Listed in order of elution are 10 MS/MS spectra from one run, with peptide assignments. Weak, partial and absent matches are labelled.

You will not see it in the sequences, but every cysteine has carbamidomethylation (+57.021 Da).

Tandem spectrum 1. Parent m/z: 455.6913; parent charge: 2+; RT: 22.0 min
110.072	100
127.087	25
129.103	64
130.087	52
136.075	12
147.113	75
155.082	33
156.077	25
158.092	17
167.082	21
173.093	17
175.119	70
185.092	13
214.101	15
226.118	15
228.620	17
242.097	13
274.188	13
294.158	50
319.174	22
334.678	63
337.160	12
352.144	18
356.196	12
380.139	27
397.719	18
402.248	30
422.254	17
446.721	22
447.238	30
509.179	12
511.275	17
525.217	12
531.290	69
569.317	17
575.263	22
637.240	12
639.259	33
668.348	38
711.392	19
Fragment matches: y1-H2O at 129.103, y1-NH3 at 130.087, y1 at 147.113, y4 at 525.217, y5-CH4SO at 575.263, y5 at 639.259
Peptide call: DGVNCM(+15.99)AK, fairly high

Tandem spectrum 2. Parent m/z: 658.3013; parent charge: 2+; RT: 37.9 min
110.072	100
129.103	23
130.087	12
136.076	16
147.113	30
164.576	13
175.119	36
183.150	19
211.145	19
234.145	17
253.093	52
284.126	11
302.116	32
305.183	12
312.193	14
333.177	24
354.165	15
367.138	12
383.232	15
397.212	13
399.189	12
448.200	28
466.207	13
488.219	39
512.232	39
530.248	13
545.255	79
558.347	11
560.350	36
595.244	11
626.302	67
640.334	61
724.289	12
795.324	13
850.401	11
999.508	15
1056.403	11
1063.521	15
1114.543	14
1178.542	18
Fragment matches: imm(H) at 110.072, y1-H2O at 129.103, y1-NH3 at 130.087, y1 at 147.113, b2 at 253.093, b3 at 367.138, b4-H2O at 448.200, b4 at 466.207, b5 at 595.244, p-CH4SO++ at 626.302, b6 at 724.289, b7 at 795.324, y7 at 850.401, y9-CH4SO at 999.508, b9 at 1056.403, y9 at 1063.521, y10-CH4SO at 1114.543, y10 at 1178.542
Peptide call: HDNVEEAM(+15.99)NLK, high

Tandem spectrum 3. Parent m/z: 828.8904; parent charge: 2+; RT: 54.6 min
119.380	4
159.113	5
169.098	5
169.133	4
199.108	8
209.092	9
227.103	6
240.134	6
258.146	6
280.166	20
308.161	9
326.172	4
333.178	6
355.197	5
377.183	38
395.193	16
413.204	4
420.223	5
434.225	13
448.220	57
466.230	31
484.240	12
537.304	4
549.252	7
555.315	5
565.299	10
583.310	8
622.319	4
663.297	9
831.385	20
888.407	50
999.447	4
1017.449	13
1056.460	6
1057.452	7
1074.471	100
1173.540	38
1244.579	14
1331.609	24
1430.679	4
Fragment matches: int PA at 169.098, a2 at 199.108, b2-H2O at 209.092, b2 at 227.103, y2-H2O at 258.146, b3-H2O at 308.161, b3 at 326.172, y3 at 333.178, int PVSA at 355.197, b4-H2O at 395.193, b4 at 413.204, y4 at 434.225, b5-H2O at 466.230, b5 at 484.240, y5 at 549.252, a6 at 555.315, b6-H2O at 565.299, b6 at 583.310, b7-H2O at 622.319, y6 at 663.297, y8 at 831.385, y9 at 888.407, y10-H2O at 999.447, y10 at 1017.449, y11-H2O at 1056.460, y11-NH3 at 1057.452, y11 at 1074.471, y12 at 1173.540, y13 at 1244.579, y14 at 1331.609, y15 at 1430.679
Peptide call: EPVSAVGEGPANDTGEK, high

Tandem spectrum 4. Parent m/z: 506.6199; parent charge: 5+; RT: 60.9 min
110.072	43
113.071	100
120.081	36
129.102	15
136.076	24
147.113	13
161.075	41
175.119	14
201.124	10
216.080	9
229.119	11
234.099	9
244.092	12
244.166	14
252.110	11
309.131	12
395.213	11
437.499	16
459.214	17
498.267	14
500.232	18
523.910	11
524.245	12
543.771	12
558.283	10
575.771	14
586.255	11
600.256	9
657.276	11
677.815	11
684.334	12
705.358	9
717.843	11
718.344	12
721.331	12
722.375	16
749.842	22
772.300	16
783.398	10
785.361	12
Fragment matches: imm(H) at 110.072, imm(F) at 120.081, imm(Y) at 136.076, a2 at 161.075, y1 at 175.119, int AGD at 244.092, int GGH at 252.110, int GGHG at 309.131, y3-CH4SO at 395.213, y3 at 459.214, y14+++ at 500.232, y15+++ at 523.910, y15+++ isotope at 524.245, y10-CH4SO++ at 543.771, y4 at 558.283, y10++ at 575.771, y12++ at 677.815, y5 at 705.358, y14-CH4SO++ at 717.843, y14-CH4SO++ isotope at 718.344, y13++ at 721.331, y14++ at 749.842, y15++ at 785.361
Peptide call: GMGGHGYGAGDAGSGFHGGGHFVHM(+15.99)R, fairly high

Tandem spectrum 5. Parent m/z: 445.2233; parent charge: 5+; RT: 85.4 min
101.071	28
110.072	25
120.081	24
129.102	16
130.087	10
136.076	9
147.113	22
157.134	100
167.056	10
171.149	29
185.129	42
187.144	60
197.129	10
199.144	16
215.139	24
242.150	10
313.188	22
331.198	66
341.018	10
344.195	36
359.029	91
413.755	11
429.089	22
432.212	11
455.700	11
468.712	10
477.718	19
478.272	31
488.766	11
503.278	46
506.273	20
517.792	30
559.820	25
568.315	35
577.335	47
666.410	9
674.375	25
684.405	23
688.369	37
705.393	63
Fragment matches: imm(Q) at 101.071, imm(H) at 110.072, imm(F) at 120.081, y1-H2O at 129.102, y1-NH3 at 130.087, y1 at 147.113, a2 at 157.134, b2 at 185.129, b8-H2O++ at 468.712, b8++ at 477.718
Peptide call: IAHSFHCTPIEGM(+15.99)LSHQLK, low

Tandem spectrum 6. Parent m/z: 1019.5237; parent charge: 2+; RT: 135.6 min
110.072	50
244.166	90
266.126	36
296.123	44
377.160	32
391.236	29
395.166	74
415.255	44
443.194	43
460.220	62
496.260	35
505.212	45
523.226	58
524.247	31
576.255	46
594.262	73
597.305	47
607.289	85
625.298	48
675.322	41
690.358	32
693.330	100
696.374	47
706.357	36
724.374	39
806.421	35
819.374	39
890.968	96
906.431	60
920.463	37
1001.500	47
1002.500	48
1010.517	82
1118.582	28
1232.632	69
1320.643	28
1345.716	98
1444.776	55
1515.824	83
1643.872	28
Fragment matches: imm(H) at 110.072, y2 at 244.166, int QH at 266.126, b3-H2O at 377.160, y3 at 391.236, b3 at 395.166, b4-H2O at 505.212, b4 at 523.226, b5-H2O at 576.255, b5 at 594.262, b6-H2O at 675.322, y6 at 690.358, b6 at 693.330, b7 at 806.421, y16++ at 890.968, y8 at 906.431, b8 at 920.463, b9-NH3 at 1002.500, p-H2O++ at 1010.517, y10 at 1118.582, y11 at 1232.632, y12 at 1345.716, y13 at 1444.776, y14 at 1515.824, y15 at 1643.872
Peptide call: EQHQAVLNVISEANNFPK, high

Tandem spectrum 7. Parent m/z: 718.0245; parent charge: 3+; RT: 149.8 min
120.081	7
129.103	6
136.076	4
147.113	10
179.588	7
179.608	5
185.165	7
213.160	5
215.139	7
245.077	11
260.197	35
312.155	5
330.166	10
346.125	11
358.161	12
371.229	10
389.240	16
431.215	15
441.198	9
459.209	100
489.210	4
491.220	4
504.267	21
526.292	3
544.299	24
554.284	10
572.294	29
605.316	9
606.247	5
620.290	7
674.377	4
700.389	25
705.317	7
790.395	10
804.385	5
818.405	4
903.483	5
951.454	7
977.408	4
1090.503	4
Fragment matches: y1-H2O at 129.103, imm(Y) at 136.076, y1 at 147.113, a2 at 185.165, b2 at 213.160, y6 at 620.290, y8 at 790.395, b9 at 818.405, y9 at 903.483
Peptide call: IVYGGGAAEISCALAVSEAADK, fairly high

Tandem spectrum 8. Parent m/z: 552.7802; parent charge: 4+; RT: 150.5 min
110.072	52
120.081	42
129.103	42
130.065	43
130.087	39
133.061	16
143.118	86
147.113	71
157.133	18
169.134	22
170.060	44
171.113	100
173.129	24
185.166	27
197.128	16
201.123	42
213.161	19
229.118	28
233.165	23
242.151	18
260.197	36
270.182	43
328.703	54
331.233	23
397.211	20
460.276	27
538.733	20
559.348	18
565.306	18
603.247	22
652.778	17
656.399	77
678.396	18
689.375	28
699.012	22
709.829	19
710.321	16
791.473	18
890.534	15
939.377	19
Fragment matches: imm(H) at 110.072, y1-H2O at 129.103, y1-NH3 at 130.087, y1 at 147.113, a2 at 201.123, b2 at 229.118, y2 at 260.197, y5 at 565.306, y6 at 678.396, y18+++ at 699.012, y7 at 791.473, y8 at 890.534
Peptide call: IDMEHLSPEHEVILSSMIK, fairly high

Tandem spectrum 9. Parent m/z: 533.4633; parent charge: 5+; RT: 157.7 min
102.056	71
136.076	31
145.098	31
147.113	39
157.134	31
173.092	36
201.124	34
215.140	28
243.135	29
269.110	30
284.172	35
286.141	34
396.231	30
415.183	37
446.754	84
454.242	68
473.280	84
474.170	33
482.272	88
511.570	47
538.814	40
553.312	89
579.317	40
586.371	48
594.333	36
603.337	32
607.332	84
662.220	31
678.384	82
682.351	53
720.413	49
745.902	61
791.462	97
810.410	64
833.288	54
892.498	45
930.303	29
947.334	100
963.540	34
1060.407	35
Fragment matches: imm(E) at 102.056, imm(Y) at 136.076, int AT-CO at 145.098, y1 at 147.113, int AT at 173.092, int IS at 201.124, int LE-CO at 215.140, int LE at 243.135, b2 at 269.110, y2 at 284.172, int LDG at 286.141, y7++ at 396.231, int DGLE at 415.183, y8++ at 446.754, b8++ at 474.170, y9++ at 482.272, y10++ at 538.814, y11-H2O++ at 594.333, y11++ at 603.337, y5 at 607.332, b5 at 662.220, y6 at 720.413, y14++ at 745.902, y7 at 791.462, b7 at 833.288, y8 at 892.498, b8-NH3 at 930.303, b8 at 947.334, y9 at 963.540, b9 at 1060.407
Peptide call: MHDYDGNNLLDGLELATAISHVHK, high
Likely also present: REPAVEQLVDFVAK/3 at m/z 534.30, with b4 at 454.242, b5 at 553.312, y5 at 579.317, y6 at 678.384, b6 at 682.351, b7 at 810.410

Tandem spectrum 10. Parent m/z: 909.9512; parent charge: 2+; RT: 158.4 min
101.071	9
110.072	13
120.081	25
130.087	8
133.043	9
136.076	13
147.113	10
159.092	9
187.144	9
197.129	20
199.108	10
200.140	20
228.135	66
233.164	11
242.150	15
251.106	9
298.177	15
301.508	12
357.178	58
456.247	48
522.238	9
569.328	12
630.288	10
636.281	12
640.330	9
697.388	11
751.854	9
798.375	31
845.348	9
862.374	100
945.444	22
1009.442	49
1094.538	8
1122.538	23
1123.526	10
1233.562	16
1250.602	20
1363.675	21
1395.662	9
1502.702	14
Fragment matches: imm(Q) at 101.071, imm(F) at 120.081, y1-NH3 at 130.087, y1 at 147.113, a2 at 200.140, b2 at 228.135, int IQ at 242.150, b3 at 357.178, b4 at 456.247, y5 at 522.238, b5 at 569.328, y6 at 636.281, b6 at 697.388, y8-CH4SO at 798.375, y8-NH3 at 845.348, y8 at 862.374, y9-CH4SO at 945.444, y9 at 1009.442, y10 at 1122.538, y11-NH3 at 1233.562, y11 at 1250.602, y12 at 1363.675
Peptide call: NLEVIQLFPENGNM(+15.99)GK, fairly high

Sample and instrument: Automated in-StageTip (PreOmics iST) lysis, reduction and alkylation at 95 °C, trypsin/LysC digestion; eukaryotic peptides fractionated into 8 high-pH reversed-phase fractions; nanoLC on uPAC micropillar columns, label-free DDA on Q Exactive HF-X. Sample conditions: organism: Gallus gallus; fraction: high-pH fraction 7. Enzyme used for proteolysis: trypsin. Fragment ions were generated by HCD.